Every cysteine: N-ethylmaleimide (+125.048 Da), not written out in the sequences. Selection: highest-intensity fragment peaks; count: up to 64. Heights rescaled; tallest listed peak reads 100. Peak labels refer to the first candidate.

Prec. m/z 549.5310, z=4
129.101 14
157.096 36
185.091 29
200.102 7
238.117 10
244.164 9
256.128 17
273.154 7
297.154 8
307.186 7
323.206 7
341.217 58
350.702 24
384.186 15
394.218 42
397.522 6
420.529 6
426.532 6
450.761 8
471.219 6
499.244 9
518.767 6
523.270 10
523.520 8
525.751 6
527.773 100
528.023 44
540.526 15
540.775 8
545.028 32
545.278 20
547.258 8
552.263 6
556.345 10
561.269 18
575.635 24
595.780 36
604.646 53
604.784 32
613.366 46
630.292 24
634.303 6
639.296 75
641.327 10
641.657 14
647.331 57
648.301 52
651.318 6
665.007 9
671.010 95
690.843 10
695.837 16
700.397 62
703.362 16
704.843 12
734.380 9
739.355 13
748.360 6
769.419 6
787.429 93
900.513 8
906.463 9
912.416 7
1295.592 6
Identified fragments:
y1-H2O+: 129.101
a2+: 157.096
b2+: 185.091
int(AQ): 200.102
b3-H2O+: 238.117
y2+: 244.164
b3+: 256.128
int(GSK): 273.154
int(PAQ): 297.154
y6++: 307.186
y3-H2O+: 323.206
y3+: 341.217
y7++: 350.702
b4+: 384.186
y8++: 394.218
y9++: 450.761
b5+: 471.219
b11++: 525.751
y22++++: 527.773
y22++++ M+1: 528.023
prec-H2O++++: 545.028
prec-NH3++++: 545.278
b12-H2O++: 552.263
y5+: 556.345
b12++: 561.269
y18+++: 575.635
b13-H2O++: 595.780
y19+++: 604.646
b13++: 604.784
y6+: 613.366
b14-H2O++: 639.296
y20+++: 647.331
b14++: 648.301
b21+++: 651.318
y21+++: 671.010
b15-H2O++: 695.837
y7+: 700.397
y22+++: 703.362
b15++: 704.843
b16-H2O++: 739.355
b16++: 748.360
y8-H2O+: 769.419
y8+: 787.429
y9+: 900.513
y19++: 906.463
b14+: 1295.592
Candidate sequences:
1) SPAQSPRPDGGASSLSSGSKPPK (prob. 0.99)
Molecular formula: C91H151N29O34 | Theoretical neutral mass: 2194.0978 Da | Precursor mass error: -1.3 ppm | Explained intensity: 88% | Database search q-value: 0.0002 | Precursor neutral mass: 2194.095 Da

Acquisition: The study covers Yarrowia lipolytica and Rhodotorula toruloides. Conditions of this sample: strain: IFO0880; material: cells; method: label-free data-dependent acquisition, Orbitrap Fusion Lumos. The protein sample was treated with trypsin for digestion. Fragmentation | HCD.